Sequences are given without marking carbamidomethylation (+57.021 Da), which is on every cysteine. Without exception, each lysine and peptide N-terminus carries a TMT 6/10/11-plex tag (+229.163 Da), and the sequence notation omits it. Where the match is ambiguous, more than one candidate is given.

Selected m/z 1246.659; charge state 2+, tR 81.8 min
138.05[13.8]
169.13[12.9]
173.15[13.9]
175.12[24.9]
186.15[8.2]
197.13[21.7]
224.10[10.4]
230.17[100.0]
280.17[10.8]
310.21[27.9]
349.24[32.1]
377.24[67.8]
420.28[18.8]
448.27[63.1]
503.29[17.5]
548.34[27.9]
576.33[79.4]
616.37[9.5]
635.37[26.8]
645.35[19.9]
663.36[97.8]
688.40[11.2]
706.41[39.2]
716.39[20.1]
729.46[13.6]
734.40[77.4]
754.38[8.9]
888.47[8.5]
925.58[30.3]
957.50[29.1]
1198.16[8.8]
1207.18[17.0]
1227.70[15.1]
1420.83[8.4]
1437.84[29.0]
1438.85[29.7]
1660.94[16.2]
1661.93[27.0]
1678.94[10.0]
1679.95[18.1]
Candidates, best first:
1) FAQSAPGS[+79.9663]PLSSQPVLITVQR (prob. 99%)
Modified residues: phosphorylation on S8
Elemental formula: C105[13C]4H180N28[15N]O35P
Explained intensity: 88%
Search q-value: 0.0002
Organism: Homo sapiens
Observed mass: 2491.303 Da
Residues whose order the peaks leave open: P6-G7, P9-L10, S11-Q13, P14-V15, T18-Q20
Assignments:
138.05[13.8] = n/a
169.13[12.9] = int PV-28
173.15[13.9] = n/a
175.12[24.9] = y(1)
186.15[8.2] = n/a
197.13[21.7] = int PV
224.10[10.4] = n/a
230.17[100.0] = intact tag
280.17[10.8] = n/a
310.21[27.9] = int PVL
349.24[32.1] = a(1)
377.24[67.8] = b(1)
420.28[18.8] = a(2)
448.27[63.1] = b(2)
503.29[17.5] = y(4)
548.34[27.9] = a(3)
576.33[79.4] = b(3)
616.37[9.5] = y(5)
635.37[26.8] = a(4)
645.35[19.9] = b(4)-18
663.36[97.8] = b(4)
688.40[11.2] = n/a
706.41[39.2] = a(5)
716.39[20.1] = b(5)-18
729.46[13.6] = y(6)
734.40[77.4] = b(5)
754.38[8.9] = n/a
888.47[8.5] = b(7)
925.58[30.3] = y(8)
957.50[29.1] = b(8)-98
1198.16[8.8] = n/a
1207.18[17.0] = n/a
1227.70[15.1] = y(11)
1420.83[8.4] = n/a
1437.84[29.0] = y(13)
1438.85[29.7] = y(13) isotope
1660.94[16.2] = y(16)-98
1661.93[27.0] = y(16)-98 isotope
1678.94[10.0] = n/a
1679.95[18.1] = n/a

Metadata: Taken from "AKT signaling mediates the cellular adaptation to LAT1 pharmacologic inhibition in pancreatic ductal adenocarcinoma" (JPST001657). This one is from Homo sapiens. Protease for the digest: trypsin. Which instrument? Q Exactive.